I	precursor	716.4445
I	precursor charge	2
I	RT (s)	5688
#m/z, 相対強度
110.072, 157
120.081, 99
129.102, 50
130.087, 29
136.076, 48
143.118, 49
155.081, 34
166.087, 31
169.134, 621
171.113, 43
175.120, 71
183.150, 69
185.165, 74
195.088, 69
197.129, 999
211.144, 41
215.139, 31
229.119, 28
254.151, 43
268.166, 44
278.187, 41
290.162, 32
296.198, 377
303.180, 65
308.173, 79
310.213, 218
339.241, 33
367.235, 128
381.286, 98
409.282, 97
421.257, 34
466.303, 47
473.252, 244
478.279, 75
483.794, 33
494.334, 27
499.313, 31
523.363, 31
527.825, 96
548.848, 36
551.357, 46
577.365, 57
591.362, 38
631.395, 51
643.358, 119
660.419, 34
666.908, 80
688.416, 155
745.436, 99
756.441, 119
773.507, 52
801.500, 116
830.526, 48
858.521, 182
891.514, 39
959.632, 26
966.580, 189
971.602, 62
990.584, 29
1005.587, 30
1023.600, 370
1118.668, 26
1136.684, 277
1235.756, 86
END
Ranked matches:
  VPVIGPILGLHGLF (confident, 99%)
Modified residues: none
Theoretical neutral mass: 1430.8650 Da
Backbone bonds with an ion: 11 of 13
Specificity: one end was not made by the enzyme
Fragment annotation: y1 166.087; y4 473.252; y6 643.358; y7 756.441; y9 966.580; y9++ 483.794; y10 1023.600; y11 1136.684; y12 1235.756; y13++ 666.908; b2 197.129; b3 296.198; b4 409.282; b5 466.303; b10 959.632; b11++ 548.848; b12++ 577.365; b3-H2O 278.187; a2 169.134; a4 381.286; int IG-CO 143.118; int GP 155.081; int IG 171.113; int PI-CO 183.150; int HG 195.088; int PI 211.144; int IGP 268.166; int GLH 308.173; int PVI 310.213; int PVIG 367.235; int LGLH 421.257; int PILGL 494.334; int PILGLH 631.395; immonium H 110.072; immonium F 120.081

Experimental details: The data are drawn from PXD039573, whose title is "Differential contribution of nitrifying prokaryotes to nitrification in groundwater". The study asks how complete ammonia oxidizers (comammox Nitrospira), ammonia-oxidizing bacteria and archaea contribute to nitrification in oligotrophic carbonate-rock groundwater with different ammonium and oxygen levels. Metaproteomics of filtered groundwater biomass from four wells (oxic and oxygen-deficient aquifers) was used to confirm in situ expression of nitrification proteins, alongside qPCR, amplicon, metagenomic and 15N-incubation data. Sample details: material: groundwater filter biomass (0.2 µm); setting: karstic carbonate rock aquifer groundwater; extract: phenol-chloroform protein extract, in-gel tryptic digest. Protease for the digest: trypsin. The instrument in this experiment was Q Exactive HF; ions were fragmented by HCD.